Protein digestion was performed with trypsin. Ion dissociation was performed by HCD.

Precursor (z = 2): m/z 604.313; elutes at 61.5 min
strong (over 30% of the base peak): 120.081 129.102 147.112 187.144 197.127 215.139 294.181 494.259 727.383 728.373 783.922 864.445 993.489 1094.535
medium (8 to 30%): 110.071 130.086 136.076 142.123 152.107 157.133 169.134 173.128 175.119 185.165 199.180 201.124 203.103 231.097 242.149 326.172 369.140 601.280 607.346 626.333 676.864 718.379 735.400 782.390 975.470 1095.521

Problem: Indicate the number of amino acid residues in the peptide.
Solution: 10 amino acid residues.

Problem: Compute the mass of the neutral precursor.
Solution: 1206.611 Da, where the mass equals 2 times (m/z − 1.00728).

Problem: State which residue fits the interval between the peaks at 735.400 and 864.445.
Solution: It works out to 129.045, which fits glutamate (E) (residue mass 129.043).

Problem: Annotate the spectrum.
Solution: 120.081 imm F; 129.102 y1-H2O; 130.086 y1-NH3; 147.112 y1; 187.144 a2; 197.127 b2-H2O; 203.103 int. TE-CO; 215.139 b2; 231.097 int. TE; 242.149 int. QI; 294.181 y2; 326.172 b3-H2O; 494.259 y4; 601.280 b5; 607.346 y5; 718.379 y6-NH3; 735.400 y6; 864.445 y7; 975.470 y8-H2O; 993.489 y8; 1094.535 y9

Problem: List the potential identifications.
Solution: {"LTEEQIAEFK": 0.99}

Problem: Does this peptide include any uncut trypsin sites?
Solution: Zero.

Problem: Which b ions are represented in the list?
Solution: b2 and b5.